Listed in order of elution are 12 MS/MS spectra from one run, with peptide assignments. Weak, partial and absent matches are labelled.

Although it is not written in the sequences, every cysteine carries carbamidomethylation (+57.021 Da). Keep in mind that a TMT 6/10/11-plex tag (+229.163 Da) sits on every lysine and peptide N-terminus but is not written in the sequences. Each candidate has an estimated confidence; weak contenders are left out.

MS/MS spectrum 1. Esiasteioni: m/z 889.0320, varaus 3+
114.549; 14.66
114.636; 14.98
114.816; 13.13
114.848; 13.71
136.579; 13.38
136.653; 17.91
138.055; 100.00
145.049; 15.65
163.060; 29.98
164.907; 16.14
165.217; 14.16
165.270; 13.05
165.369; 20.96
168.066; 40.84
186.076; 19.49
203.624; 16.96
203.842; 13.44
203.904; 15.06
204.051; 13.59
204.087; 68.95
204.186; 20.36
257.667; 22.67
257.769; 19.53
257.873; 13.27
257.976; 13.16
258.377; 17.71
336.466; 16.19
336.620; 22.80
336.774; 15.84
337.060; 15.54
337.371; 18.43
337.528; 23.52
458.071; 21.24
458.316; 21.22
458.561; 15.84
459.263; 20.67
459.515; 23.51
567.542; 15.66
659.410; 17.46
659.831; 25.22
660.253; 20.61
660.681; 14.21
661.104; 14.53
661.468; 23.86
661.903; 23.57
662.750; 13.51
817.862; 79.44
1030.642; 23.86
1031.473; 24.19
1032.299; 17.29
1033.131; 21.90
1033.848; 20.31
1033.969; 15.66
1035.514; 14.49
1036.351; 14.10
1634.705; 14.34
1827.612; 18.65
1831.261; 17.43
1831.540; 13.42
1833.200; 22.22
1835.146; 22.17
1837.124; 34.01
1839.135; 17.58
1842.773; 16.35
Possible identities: no reliable match

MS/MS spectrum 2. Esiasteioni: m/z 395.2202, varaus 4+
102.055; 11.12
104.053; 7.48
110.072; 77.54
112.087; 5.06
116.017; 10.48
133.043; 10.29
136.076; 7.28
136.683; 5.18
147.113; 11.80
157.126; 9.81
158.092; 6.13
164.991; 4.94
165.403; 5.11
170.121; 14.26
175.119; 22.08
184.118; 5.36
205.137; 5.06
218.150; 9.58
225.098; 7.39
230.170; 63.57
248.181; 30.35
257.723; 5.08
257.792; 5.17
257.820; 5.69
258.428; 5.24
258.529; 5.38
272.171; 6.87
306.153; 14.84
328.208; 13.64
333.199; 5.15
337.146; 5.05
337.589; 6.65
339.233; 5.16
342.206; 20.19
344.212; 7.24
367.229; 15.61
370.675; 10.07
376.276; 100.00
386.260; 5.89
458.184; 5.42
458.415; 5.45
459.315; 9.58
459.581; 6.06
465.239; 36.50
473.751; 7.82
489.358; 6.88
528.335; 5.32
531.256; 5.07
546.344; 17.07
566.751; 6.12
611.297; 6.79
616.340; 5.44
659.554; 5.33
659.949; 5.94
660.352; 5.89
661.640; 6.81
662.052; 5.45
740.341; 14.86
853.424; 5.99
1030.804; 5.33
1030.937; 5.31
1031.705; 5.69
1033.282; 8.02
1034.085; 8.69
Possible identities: none found

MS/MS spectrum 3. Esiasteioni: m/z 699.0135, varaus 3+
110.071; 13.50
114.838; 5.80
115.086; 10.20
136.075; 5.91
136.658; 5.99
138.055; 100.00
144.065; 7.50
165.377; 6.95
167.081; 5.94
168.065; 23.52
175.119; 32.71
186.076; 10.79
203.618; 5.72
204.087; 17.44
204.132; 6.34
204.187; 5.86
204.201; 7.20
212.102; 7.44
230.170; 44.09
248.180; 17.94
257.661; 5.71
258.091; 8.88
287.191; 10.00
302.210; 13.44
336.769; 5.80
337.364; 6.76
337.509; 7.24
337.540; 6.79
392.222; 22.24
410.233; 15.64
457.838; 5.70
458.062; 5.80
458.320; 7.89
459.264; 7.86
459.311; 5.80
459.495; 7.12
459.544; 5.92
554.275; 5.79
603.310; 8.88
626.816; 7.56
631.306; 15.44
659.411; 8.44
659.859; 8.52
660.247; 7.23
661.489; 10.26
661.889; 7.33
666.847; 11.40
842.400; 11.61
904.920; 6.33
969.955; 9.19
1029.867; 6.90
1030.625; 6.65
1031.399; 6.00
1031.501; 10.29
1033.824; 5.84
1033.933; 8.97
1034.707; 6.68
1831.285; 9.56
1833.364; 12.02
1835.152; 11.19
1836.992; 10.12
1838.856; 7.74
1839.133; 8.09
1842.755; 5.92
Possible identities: not identified

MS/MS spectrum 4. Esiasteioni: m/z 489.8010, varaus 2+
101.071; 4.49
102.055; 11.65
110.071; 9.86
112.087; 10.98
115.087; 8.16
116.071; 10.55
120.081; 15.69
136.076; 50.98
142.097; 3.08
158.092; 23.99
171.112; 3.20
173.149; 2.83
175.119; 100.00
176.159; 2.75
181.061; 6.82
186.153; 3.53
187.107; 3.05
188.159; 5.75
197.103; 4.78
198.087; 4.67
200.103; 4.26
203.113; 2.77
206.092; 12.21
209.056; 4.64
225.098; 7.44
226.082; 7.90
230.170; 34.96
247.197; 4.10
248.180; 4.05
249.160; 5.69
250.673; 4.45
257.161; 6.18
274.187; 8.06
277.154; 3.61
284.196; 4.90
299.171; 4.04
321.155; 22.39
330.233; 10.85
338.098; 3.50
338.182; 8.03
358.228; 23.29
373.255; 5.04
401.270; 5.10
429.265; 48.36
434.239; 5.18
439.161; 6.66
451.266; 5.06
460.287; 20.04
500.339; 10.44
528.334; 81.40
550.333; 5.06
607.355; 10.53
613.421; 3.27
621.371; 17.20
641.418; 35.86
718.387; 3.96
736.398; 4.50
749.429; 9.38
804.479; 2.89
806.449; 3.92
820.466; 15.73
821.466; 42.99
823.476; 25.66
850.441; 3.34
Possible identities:
* AGAVLYR 25%
* AGAVYLR 10%
Fragment annotation for the first candidate: immonium R-NH3 (112.09), immonium Y (136.08), y_1-NH3 (158.09), AV internal (171.11), y_1 (175.12), intact tag (230.17), LY-CO internal (249.16), LY internal (277.15), AVL internal (284.20), y_2-NH3 (321.16), a_2 (330.23), y_2 (338.18), b_2 (358.23), a_3 (401.27), b_3 (429.27), y_3-NH3 (434.24), y_3 (451.27), a_4 (500.34), b_4 (528.33), y_4 (550.33), a_5 (613.42), y_5 (621.37), b_5 (641.42), b_6 (804.48)

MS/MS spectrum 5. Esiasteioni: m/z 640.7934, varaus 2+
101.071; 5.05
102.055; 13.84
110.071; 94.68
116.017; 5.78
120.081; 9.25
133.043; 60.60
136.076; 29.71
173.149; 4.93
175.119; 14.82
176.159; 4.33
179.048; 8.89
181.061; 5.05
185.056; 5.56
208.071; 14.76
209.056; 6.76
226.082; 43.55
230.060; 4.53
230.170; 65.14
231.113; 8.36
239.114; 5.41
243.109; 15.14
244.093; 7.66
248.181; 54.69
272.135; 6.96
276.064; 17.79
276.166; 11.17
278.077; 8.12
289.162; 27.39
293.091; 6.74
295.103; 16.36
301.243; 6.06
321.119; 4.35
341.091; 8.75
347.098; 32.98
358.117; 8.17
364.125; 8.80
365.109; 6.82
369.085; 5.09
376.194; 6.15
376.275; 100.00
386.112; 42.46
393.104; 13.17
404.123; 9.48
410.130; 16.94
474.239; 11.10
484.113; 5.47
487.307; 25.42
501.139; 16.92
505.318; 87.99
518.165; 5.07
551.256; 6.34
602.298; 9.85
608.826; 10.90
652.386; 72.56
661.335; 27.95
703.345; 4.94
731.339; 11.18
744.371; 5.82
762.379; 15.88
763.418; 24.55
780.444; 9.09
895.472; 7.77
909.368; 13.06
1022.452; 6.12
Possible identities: no peptide assigned

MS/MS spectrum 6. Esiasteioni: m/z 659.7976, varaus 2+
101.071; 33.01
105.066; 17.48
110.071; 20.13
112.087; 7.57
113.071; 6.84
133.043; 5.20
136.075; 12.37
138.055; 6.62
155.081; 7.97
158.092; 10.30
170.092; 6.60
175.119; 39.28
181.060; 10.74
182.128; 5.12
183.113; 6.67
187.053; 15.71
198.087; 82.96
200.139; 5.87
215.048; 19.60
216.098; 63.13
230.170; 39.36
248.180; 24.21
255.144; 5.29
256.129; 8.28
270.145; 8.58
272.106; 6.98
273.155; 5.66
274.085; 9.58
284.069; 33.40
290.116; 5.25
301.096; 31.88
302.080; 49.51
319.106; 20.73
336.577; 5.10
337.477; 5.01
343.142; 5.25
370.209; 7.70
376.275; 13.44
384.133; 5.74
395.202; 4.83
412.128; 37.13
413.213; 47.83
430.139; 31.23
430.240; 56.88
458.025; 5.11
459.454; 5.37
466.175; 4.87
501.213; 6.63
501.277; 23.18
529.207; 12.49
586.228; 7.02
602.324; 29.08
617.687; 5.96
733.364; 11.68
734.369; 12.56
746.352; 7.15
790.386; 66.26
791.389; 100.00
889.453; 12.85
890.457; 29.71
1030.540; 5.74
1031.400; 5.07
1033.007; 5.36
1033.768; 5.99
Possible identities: unknown

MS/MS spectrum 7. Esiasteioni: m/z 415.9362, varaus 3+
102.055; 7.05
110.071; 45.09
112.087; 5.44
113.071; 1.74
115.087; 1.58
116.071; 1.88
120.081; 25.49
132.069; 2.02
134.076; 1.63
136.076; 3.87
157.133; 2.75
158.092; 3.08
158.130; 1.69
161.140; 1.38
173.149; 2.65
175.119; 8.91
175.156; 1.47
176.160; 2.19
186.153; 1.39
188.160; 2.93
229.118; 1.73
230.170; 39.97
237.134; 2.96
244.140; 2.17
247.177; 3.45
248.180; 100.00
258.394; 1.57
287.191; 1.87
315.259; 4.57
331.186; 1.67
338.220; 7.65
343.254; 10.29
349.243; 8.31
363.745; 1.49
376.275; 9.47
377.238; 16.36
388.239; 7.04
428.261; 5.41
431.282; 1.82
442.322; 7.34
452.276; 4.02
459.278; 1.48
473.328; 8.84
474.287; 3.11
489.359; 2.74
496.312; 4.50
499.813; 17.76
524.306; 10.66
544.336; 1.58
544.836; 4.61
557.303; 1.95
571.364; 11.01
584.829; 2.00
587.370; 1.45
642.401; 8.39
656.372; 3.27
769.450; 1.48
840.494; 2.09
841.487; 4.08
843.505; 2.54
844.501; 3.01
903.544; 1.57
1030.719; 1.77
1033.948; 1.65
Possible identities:
* IVYAPPK 30%
Fragment annotation: immonium Y (136.08), intact tag (230.17), a_1 (315.26), b_1 (343.25), y_1 (376.28), b_2 (442.32), y_6^2+ (452.28), y_2 (473.33), b_3-H2O (587.37), y_6 (903.54)

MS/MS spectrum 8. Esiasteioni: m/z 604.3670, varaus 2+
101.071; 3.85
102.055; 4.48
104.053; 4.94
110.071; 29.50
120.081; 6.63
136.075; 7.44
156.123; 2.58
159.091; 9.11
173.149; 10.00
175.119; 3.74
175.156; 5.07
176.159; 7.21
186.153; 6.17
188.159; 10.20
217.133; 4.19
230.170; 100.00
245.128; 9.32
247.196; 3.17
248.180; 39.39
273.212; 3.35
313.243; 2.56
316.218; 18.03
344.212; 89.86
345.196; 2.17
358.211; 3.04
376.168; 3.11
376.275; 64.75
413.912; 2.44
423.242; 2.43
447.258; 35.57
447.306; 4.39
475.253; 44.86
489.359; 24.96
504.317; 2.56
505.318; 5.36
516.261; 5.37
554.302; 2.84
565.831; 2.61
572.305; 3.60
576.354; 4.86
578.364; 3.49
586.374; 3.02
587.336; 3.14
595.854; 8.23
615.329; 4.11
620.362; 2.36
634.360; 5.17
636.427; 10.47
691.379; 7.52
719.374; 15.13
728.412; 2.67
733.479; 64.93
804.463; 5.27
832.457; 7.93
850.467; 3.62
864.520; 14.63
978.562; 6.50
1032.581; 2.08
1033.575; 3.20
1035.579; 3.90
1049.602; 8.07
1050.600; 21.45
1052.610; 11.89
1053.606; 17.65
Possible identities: unknown

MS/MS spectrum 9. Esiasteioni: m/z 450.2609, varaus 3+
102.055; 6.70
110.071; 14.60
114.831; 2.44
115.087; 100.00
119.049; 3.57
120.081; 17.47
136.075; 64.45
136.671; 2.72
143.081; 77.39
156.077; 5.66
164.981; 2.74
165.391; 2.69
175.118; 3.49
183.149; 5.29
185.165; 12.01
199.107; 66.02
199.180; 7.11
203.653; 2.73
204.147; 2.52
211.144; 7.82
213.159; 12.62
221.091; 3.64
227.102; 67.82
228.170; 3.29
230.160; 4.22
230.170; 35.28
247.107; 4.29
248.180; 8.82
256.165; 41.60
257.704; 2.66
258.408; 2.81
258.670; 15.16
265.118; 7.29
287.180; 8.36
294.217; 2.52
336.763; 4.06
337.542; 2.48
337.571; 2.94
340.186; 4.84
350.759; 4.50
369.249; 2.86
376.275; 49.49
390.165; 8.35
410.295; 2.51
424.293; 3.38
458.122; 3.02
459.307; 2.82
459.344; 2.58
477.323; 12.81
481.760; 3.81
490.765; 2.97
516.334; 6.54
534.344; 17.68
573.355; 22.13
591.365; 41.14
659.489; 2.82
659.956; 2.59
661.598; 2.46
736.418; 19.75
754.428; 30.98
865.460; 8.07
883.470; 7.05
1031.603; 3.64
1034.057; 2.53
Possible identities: no peptide assigned

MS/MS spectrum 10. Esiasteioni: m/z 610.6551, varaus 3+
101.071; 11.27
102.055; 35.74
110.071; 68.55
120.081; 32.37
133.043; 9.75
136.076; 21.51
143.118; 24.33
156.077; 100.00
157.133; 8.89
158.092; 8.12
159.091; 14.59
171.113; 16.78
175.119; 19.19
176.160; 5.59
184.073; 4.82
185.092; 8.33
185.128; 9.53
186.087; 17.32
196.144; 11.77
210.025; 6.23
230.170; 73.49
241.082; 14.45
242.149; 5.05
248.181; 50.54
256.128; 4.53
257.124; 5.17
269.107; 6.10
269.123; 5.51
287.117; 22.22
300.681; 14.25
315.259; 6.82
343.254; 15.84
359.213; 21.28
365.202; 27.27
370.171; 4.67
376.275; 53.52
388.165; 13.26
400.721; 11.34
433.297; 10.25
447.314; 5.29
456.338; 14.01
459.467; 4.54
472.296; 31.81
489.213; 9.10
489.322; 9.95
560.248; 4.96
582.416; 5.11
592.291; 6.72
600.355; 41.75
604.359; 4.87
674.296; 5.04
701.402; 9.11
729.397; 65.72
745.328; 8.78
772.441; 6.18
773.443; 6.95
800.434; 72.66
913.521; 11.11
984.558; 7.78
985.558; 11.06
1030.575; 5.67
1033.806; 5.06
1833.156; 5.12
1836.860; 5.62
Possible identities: not identified
Seems to contain ions of: EIQEAIAVANATTMH (3+), giving y_1 (156.08), y_2 (287.12), y_3 (388.17), b_2 (472.30), y_4 (489.21), y_5 (560.25), b_3 (600.36), y_6 (674.30), b_4 (729.40), y_7 (745.33), b_5 (800.43), b_6 (913.52), b_7 (984.56)

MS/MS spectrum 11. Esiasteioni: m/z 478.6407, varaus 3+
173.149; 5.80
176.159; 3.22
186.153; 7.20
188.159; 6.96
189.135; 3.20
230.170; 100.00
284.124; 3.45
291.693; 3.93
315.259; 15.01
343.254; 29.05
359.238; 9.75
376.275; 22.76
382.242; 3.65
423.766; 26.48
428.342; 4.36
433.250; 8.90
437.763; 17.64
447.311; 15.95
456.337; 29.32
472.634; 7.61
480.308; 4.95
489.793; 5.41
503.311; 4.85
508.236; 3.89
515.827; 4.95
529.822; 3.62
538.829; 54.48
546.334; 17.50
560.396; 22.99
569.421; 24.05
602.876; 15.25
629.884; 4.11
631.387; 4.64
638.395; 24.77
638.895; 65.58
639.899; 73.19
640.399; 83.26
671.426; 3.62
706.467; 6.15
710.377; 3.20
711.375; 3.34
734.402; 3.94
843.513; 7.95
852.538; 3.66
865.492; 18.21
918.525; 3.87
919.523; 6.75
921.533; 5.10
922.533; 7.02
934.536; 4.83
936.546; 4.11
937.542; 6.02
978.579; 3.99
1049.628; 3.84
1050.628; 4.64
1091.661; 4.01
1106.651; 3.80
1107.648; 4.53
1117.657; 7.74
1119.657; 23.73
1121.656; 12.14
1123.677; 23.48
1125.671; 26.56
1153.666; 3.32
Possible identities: unidentified

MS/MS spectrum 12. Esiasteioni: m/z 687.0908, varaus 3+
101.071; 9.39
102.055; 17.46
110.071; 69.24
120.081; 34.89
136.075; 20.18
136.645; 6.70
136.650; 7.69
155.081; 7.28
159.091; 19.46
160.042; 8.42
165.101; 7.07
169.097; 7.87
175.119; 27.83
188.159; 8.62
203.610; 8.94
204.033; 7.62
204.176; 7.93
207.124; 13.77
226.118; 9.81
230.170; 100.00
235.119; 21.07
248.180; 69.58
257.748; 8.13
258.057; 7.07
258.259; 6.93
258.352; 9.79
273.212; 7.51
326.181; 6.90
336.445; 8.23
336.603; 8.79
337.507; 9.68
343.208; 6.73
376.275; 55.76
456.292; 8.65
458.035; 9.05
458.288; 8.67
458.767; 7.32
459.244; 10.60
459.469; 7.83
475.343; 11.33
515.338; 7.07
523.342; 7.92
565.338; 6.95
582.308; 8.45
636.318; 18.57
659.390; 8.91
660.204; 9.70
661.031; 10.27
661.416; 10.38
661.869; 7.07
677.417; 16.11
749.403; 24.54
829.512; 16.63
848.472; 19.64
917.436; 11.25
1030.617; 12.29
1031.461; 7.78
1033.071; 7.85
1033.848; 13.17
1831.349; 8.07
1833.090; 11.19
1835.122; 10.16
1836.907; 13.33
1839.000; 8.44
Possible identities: unidentified

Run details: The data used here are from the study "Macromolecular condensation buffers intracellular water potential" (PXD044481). Material from Mus musculus was analysed. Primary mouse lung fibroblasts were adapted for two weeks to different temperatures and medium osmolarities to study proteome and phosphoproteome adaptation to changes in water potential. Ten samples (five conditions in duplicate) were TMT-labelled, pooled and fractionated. Conditions of this sample: material: primary lung fibroblasts; tmt channels: control, hypoosmotic, hyperosmotic, low temperature, high temperature (duplicates) mixed in one run. Enzyme: trypsin. The mass spectrometer used was Q Exactive, with HCD as the fragmentation method.